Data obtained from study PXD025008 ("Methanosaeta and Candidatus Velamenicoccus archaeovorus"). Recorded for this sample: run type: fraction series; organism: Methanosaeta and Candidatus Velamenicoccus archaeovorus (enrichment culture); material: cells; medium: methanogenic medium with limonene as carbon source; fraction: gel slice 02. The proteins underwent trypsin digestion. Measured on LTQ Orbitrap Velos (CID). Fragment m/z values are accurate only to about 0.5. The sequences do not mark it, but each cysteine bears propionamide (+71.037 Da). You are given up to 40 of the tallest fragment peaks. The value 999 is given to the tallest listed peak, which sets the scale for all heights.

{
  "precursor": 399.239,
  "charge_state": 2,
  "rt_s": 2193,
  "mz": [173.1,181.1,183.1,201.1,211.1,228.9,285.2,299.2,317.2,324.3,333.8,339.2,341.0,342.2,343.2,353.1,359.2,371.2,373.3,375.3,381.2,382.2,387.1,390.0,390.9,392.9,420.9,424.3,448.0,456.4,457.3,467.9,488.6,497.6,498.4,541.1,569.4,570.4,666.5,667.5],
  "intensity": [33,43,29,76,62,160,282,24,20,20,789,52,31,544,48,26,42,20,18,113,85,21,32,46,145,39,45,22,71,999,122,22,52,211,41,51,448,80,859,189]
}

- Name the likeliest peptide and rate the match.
  MPLPLAR
Match probability: 99%

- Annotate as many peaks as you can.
  201.1 -> a2+ | 211.1 -> b2-H2O+ | 228.9 -> y4++ | 285.2 -> y5++ | 324.3 -> b3-H2O+ | 333.8 -> y6++ | 342.2 -> b3+ | 359.2 -> y3+ | 456.4 -> y4+ | 457.3 -> y4+ M+1 | 569.4 -> y5+ | 570.4 -> y5+ M+1 | 666.5 -> y6+ | 667.5 -> y6+ M+1